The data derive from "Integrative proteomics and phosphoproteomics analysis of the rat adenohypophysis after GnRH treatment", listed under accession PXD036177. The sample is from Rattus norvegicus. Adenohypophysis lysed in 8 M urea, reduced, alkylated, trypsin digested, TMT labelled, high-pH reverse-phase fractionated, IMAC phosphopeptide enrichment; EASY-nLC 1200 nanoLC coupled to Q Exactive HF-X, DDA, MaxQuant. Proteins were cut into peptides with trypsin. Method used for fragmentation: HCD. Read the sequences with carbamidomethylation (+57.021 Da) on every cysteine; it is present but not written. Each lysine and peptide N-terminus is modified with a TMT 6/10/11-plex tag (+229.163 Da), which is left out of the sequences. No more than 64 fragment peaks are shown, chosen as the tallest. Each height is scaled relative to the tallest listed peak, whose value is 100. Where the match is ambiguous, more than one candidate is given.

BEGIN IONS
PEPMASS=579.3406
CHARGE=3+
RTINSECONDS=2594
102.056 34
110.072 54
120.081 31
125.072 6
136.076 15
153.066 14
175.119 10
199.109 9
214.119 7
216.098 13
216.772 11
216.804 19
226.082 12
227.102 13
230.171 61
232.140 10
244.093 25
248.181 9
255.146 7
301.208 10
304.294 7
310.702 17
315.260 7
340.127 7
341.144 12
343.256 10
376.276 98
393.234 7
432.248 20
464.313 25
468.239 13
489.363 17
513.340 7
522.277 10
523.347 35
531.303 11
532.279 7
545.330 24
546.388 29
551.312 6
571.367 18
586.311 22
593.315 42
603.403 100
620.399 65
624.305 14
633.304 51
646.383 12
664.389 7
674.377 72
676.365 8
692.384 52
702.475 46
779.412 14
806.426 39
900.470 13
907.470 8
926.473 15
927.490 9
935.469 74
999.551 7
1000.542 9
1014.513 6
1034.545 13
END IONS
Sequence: EYAVNEVVGGIK
Confidence: 98%
Modifications: only the fixed ones; Calculated mass: 1734.9922 Da; Matched intensity: 53%; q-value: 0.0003; Protein's organism: Rattus norvegicus; Observed mass: 1735.000 Da; Order not shown by the fragments: E1-Y2
Explained peaks:
* 376.276 = y1
* 489.363 = y2
* 546.388 = y3
* 603.403 = y4
* 702.475 = y5
* 522.277 = b2
* 593.315 = b3
* 692.384 = b4
* 806.426 = b5
* 935.469 = b6
* 1034.545 = b7
* 674.377 = b4-H2O
* 664.389 = a4
* 907.470 = a6
* 214.119 = VN internal
* 216.098 = NE-CO internal
* 226.082 = NE-H2O internal
* 244.093 = NE internal
* 102.056 = immonium E
* 136.076 = immonium Y
* 230.171 = intact tag
Further peaks fit a co-eluting peptide: AMLEPENTPFK/3 at m/z 578.99, with b2 432.248, y2 523.347, b3 545.330, y3 620.399, b6 900.470, b7 1014.513